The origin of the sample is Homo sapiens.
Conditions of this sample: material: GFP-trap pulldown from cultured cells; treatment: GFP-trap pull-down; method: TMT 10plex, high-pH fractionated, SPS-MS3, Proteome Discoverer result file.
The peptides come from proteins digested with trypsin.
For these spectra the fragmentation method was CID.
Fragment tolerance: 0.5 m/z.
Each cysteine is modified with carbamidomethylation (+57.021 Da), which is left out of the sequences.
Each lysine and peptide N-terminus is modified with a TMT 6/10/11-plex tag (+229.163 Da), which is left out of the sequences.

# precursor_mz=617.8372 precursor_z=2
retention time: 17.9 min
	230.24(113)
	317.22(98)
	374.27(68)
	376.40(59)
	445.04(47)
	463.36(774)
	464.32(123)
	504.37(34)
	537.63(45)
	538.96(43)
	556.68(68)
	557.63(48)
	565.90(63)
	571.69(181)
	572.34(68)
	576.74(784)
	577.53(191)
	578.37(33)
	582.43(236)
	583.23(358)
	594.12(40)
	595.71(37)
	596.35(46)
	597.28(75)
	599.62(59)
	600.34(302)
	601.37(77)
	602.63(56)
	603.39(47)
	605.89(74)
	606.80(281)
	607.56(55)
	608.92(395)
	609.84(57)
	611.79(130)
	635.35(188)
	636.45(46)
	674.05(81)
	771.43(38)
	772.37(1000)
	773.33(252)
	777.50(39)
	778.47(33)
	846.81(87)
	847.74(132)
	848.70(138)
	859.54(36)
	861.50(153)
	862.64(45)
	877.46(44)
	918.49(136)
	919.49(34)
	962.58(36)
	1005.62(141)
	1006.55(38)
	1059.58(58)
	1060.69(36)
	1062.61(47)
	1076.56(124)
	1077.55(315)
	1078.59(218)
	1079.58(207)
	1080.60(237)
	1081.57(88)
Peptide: SGPEGDSK - 0.99
PTMs: only the fixed ones; Calculated mass: 1233.6607 Da; Precursor error: -0.7 ppm; Backbone bonds with an ion: 6 of 7; Protein match: Ubiquitin-associated protein 1 (UBAP1, Q9NZ09); Residues: 94-101
Peaks accounted for:
	230.24(113) ?
	317.22(98) b1
	374.27(68) b2
	376.40(59) y1
	445.04(47) ?
	463.36(774) y2
	464.32(123) y2 M+1
	504.37(34) ?
	537.63(45) ?
	538.96(43) ?
	556.68(68) ?
	557.63(48) ?
	565.90(63) ?
	571.69(181) ?
	572.34(68) a4
	576.74(784) ?
	577.53(191) ?
	578.37(33) y3
	582.43(236) ?
	583.23(358) ?
	594.12(40) ?
	595.71(37) ?
	596.35(46) ?
	597.28(75) ?
	599.62(59) ?
	600.34(302) b4
	601.37(77) b4 M+1
	602.63(56) ?
	603.39(47) ?
	605.89(74) ?
	606.80(281) ?
	607.56(55) ?
	608.92(395) precursor-H2O++
	609.84(57) ?
	611.79(130) ?
	635.35(188) y4
	636.45(46) y4 M+1
	674.05(81) ?
	771.43(38) ?
	772.37(1000) b6
	773.33(252) b6 M+1
	777.50(39) ?
	778.47(33) ?
	846.81(87) ?
	847.74(132) ?
	848.70(138) ?
	859.54(36) b7
	861.50(153) y6
	862.64(45) y6 M+1
	877.46(44) ?
	918.49(136) y7
	919.49(34) y7 M+1
	962.58(36) ?
	1005.62(141) ?
	1006.55(38) ?
	1059.58(58) ?
	1060.69(36) ?
	1062.61(47) ?
	1076.56(124) ?
	1077.55(315) ?
	1078.59(218) ?
	1079.58(207) ?
	1080.60(237) ?
	1081.57(88) ?